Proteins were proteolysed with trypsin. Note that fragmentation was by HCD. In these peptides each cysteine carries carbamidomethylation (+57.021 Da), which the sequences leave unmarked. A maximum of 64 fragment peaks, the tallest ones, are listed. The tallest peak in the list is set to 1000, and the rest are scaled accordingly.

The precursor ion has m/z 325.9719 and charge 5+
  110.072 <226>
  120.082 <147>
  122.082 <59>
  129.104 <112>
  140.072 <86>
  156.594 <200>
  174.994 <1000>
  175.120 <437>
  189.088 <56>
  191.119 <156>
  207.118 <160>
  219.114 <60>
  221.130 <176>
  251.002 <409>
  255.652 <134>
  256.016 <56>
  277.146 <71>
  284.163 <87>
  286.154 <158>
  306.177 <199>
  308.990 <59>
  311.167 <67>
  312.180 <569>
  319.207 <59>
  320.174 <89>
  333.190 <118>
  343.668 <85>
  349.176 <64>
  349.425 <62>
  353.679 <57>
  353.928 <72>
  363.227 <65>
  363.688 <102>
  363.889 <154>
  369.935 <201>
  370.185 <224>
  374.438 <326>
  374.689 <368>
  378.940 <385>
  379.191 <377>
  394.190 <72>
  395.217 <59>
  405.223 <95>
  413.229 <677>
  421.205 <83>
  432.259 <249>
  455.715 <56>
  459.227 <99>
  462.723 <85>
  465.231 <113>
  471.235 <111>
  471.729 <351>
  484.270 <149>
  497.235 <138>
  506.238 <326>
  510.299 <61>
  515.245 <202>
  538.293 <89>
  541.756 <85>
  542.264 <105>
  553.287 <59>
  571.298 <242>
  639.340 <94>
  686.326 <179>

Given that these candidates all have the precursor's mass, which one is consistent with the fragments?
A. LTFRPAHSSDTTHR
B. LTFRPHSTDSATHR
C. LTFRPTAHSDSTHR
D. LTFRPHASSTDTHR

The answer is B.

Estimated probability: 0.99
Fragment assignments: [(110.072, "H immonium"), (120.082, "F immonium"), (156.594, "y(2)++"), (175.120, "y(1)"), (207.118, "y(3)++"), (277.146, "y(5)-H2O++"), (286.154, "y(5)++"), (312.180, "y(2)"), (343.668, "y(6)++"), (394.190, "y(7)++"), (395.217, "y(3)-H2O"), (413.229, "y(3)"), (471.235, "y(12)+++"), (484.270, "y(4)"), (497.235, "y(9)-H2O++"), (506.238, "y(9)++"), (538.293, "internal FRPH"), (553.287, "y(5)-H2O"), (571.298, "y(5)"), (686.326, "y(6)")]